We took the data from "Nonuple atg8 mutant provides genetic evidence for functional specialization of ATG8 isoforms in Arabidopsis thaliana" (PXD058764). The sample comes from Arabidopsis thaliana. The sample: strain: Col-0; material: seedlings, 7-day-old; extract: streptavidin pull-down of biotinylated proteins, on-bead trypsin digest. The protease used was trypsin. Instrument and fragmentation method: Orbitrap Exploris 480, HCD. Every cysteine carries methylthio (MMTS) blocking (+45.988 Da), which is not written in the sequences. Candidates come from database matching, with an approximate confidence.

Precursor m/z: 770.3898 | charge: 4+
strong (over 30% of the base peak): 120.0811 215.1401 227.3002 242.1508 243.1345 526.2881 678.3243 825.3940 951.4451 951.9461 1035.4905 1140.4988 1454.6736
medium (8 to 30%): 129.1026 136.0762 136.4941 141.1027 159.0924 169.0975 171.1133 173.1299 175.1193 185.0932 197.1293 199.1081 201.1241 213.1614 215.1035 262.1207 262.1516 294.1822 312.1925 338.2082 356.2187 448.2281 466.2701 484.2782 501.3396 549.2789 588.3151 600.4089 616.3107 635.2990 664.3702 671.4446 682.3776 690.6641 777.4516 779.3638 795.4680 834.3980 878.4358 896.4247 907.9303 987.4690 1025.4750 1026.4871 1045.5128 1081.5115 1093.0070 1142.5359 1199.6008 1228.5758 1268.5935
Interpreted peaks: [(120.0811, "immonium F"), (141.1027, "internal PA-CO"), (159.0924, "immonium W"), (169.0975, "internal PA"), (171.1133, "internal PT-CO"), (175.1193, "y1"), (199.1081, "internal PT"), (213.1614, "internal IV"), (215.1035, "internal VD"), (215.1401, "a2"), (242.1508, "internal IQ"), (243.1345, "b2"), (262.1207, "internal FN"), (262.1516, "y2"), (294.1822, "internal PTI-H2O"), (312.1925, "internal PTI"), (338.2082, "b3-H2O"), (356.2187, "b3"), (448.2281, "y3"), (466.2701, "b4-H2O"), (484.2782, "b4"), (526.2881, "internal PTIVD"), (549.2789, "y4"), (616.3107, "internal PASFNV"), (664.3702, "b6-H2O"), (678.3243, "y5"), (682.3776, "b6"), (690.6641, "y17^3"), (777.4516, "b7-H2O"), (795.4680, "b7"), (825.3940, "y6"), (834.3980, "y13^2"), (896.4247, "y7"), (907.9303, "y14^2"), (951.4451, "y15^2"), (951.9461, "y15^2 M+1"), (1025.4750, "y8"), (1026.4871, "y17-H2O^2"), (1035.4905, "y17^2"), (1093.0070, "y18^2"), (1140.4988, "y9"), (1142.5359, "y19^2"), (1268.5935, "y10"), (1454.6736, "y11")]
Best match: EIIQPTIVDPASFNVWKDEAFETWSR
Posterior probability: 90%
Alternative assignments: none
Modifications: none; Share of listed intensity explained: 75%; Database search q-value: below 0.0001; Measured neutral mass: 3077.530 Da; Stretches of unproven order: E1-I2, P5-T6, P10-A11, N14-V15